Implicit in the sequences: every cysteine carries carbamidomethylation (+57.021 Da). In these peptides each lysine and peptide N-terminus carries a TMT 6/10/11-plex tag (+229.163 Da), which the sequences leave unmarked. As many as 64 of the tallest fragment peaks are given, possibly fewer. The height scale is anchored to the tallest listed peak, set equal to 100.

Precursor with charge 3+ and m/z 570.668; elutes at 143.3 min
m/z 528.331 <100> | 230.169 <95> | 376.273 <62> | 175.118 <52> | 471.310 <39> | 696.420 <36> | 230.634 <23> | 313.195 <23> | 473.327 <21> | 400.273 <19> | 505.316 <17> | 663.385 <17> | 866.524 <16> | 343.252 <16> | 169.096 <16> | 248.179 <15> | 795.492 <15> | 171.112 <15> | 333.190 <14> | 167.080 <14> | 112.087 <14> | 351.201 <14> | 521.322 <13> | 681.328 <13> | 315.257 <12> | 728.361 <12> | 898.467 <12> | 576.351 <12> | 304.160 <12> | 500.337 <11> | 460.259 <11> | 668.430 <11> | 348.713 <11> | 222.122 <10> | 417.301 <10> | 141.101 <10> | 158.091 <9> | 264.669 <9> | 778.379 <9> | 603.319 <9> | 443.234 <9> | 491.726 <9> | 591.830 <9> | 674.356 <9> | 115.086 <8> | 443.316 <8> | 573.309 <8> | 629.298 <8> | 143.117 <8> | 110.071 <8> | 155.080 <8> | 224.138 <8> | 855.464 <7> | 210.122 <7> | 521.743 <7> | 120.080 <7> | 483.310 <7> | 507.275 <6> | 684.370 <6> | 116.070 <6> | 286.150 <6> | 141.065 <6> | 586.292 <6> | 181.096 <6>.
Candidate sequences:
1. LGQPAVAVVADRER 0.99
Mods: only the fixed ones | Calculated mass: 1708.9787 Da | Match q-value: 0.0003 | From protein: Fungal lipase-type domain-containing protein (CHLRE_09g390615v5, A0A2K3DE56) | Location: 178-191 | Taxon: Chlamydomonas reinhardtii
Interpreted peaks:
m/z 528.331 <100> (b3) | 230.169 <95> (tag ion) | 376.273 <62> (unknown) | 175.118 <52> (y1) | 471.310 <39> (unknown) | 696.420 <36> (b5) | 230.634 <23> (y3 2+) | 313.195 <23> (unknown) | 473.327 <21> (unknown) | 400.273 <19> (b2) | 505.316 <17> (unknown) | 663.385 <17> (unknown) | 866.524 <16> (b7) | 343.252 <16> (b1) | 169.096 <16> (unknown) | 248.179 <15> (unknown) | 795.492 <15> (b6) | 171.112 <15> (unknown) | 333.190 <14> (unknown) | 167.080 <14> (unknown) | 112.087 <14> (immonium R-NH3) | 351.201 <14> (unknown) | 521.322 <13> (unknown) | 681.328 <13> (unknown) | 315.257 <12> (a1) | 728.361 <12> (y6-NH3) | 898.467 <12> (y8-NH3) | 576.351 <12> (unknown) | 304.160 <12> (y2) | 500.337 <11> (a3) | 460.259 <11> (y3) | 668.430 <11> (a5) | 348.713 <11> (unknown) | 222.122 <10> (y3-NH3 2+) | 417.301 <10> (unknown) | 141.101 <10> (unknown) | 158.091 <9> (y1-NH3) | 264.669 <9> (unknown) | 778.379 <9> (unknown) | 603.319 <9> (unknown) | 443.234 <9> (y3-NH3) | 491.726 <9> (unknown) | 591.830 <9> (y11 2+) | 674.356 <9> (unknown) | 115.086 <8> (unknown) | 443.316 <8> (unknown) | 573.309 <8> (unknown) | 629.298 <8> (y5-NH3) | 143.117 <8> (unknown) | 110.071 <8> (unknown) | 155.080 <8> (unknown) | 224.138 <8> (unknown) | 855.464 <7> (unknown) | 210.122 <7> (unknown) | 521.743 <7> (unknown) | 120.080 <7> (unknown) | 483.310 <7> (unknown) | 507.275 <6> (unknown) | 684.370 <6> (y13 2+) | 116.070 <6> (unknown) | 286.150 <6> (y2-H2O) | 141.065 <6> (unknown) | 586.292 <6> (unknown) | 181.096 <6> (unknown).

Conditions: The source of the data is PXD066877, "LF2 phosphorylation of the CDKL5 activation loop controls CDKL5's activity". The sample was sourced from Chlamydomonas reinhardtii. Experimental condition: method: TMT 6-plex, Q Exactive Plus. Peptides were generated by digestion with trypsin. Precursors were fragmented using HCD.